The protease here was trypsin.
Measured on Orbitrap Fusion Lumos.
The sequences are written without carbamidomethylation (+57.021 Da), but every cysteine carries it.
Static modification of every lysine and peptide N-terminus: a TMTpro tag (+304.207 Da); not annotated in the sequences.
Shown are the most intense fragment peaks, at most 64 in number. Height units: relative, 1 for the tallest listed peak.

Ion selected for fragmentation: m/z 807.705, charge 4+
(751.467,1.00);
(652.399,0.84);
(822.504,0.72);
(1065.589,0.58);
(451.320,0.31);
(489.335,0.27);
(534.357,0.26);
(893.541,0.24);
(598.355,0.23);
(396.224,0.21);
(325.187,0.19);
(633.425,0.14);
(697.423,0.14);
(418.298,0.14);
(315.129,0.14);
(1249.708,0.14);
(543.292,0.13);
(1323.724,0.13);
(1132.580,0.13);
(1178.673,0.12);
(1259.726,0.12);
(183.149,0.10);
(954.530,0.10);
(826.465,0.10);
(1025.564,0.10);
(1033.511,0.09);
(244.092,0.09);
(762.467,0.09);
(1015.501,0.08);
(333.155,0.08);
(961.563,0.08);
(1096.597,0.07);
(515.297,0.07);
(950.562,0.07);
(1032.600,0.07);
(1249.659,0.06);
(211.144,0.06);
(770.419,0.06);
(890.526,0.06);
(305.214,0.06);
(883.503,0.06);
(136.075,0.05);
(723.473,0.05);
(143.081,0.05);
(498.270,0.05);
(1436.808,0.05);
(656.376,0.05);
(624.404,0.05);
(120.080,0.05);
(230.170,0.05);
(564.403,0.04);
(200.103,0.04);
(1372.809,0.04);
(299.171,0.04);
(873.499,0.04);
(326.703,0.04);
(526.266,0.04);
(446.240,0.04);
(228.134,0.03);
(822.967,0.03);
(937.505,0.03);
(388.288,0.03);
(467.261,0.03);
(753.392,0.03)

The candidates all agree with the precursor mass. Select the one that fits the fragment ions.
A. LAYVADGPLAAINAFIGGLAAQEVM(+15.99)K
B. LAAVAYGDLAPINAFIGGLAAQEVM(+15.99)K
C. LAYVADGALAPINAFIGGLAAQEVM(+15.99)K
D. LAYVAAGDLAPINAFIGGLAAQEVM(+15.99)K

Answer: D

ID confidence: 0.99
Identified fragments:
  751.467 b4
  652.399 b3
  822.504 b5
  1065.589 b8
  451.320 y1
  489.335 b2
  534.357 y2-CH4SO
  893.541 b6
  598.355 y2
  396.224 int. APIN
  325.187 int. PIN
  633.425 y3-CH4SO
  697.423 y3
  418.298 b1
  315.129 int. AAGD
  1249.708 b10
  543.292 int. PINAF
  1323.724 y10
  1178.673 b9
  1259.726 y10-CH4SO
  183.149 int. PI-CO
  954.530 y5
  826.465 y4
  1025.564 y6
  244.092 int. AGD
  762.467 y4-CH4SO
  333.155 int. NAF
  961.563 y6-CH4SO
  1096.597 y7
  950.562 b7
  1032.600 y7-CH4SO
  211.144 int. PI
  890.526 y5-CH4SO
  305.214 whole tag
  136.075 imm Y
  723.473 a4
  143.081 int. AA
  1436.808 y11
  656.376 int. PINAFI
  624.404 a3
  120.080 imm F
  200.103 int. AQ
  1372.809 y11-CH4SO
  299.171 int. INA
  446.240 int. INAF
  228.134 int. IN
  937.505 y5-NH3